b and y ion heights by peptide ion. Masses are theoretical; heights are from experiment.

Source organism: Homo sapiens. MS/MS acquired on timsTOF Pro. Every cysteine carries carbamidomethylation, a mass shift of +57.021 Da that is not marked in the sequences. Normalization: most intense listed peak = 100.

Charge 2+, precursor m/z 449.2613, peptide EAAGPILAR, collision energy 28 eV
{272.124, 28}[b3] {359.240, 61}[y3] {426.198, 100}[b5] {472.324, 35}[y4] {569.377, 63}[y5]
{626.398, 95}[y6] {697.436, 89}[y7] {768.473, 48}[y8]

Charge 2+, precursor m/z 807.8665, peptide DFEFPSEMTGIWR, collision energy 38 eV
{263.103, 69}[b2] {361.198, 53}[y2] {392.145, 37}[b3] {531.304, 58}[y4] {539.214, 62}[b4]
{632.352, 86}[y5] {763.392, 45}[y6] {852.341, 30}[b7] {892.435, 83}[y7] {979.467, 34}[y8]
{1076.519, 100}[y9] {1084.429, 29}[b9] {1141.451, 29}[b10] {1223.588, 48}[y10] {1352.630, 46}[y11]

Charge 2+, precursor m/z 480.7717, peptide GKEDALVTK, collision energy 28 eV
{248.160, 68}[y2] {315.166, 48}[b3] {347.229, 25}[y3] {430.193, 38}[b4] {460.313, 30}[y4]
{501.230, 45}[b5] {531.350, 23}[y5] {614.314, 100}[b6] {646.377, 51}[y6] {713.383, 36}[b7]
{775.420, 99}[y7] {814.430, 4}[b8] {903.515, 32}[y8]

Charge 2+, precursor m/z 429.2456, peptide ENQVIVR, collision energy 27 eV
{274.187, 58}[y2] {387.271, 100}[y3] {486.340, 68}[y4] {614.398, 88}[y5] {728.441, 53}[y6]

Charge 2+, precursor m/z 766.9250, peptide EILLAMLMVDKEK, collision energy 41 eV
{243.134, 89}[b2] {356.218, 48}[b3] {404.250, 46}[y3] {469.302, 44}[b4] {519.277, 27}[y4]
{540.339, 49}[b5] {618.346, 100}[y5] {671.380, 73}[b6] {749.386, 63}[y6] {784.464, 54}[b7]
{862.470, 47}[y7] {915.504, 9}[b8] {993.511, 89}[y8] {1064.548, 96}[y9] {1129.600, 56}[b10]
{1177.632, 37}[y10] {1290.716, 32}[y11]

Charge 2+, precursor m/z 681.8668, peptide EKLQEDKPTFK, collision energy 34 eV
{371.229, 84}[b3] {395.229, 78}[y3] {492.282, 54}[y4] {620.377, 97}[y5] {743.357, 67}[b6]
{864.446, 100}[y7] {871.452, 85}[b7] {992.505, 52}[y8] {1105.589, 54}[y9] {1216.621, 53}[b10]

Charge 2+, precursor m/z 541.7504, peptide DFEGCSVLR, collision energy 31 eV
{263.103, 37}[b2] {288.203, 11}[y2] {387.271, 16}[y3] {392.145, 21}[b3] {474.303, 27}[y4]
{634.334, 17}[y5] {691.356, 100}[y6] {820.398, 48}[y7]

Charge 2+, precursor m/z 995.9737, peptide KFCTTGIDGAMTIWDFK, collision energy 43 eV
{276.171, 43}[b2] {294.181, 41}[y2] {595.287, 38}[y4] {638.297, 44}[b5] {695.318, 35}[b6]
{808.402, 35}[b7] {809.419, 48}[y6] {923.429, 31}[b8] {1051.488, 15}[b10] {1068.518, 33}[y9]
{1182.528, 100}[b11] {1183.545, 16}[y10] {1353.651, 5}[y12]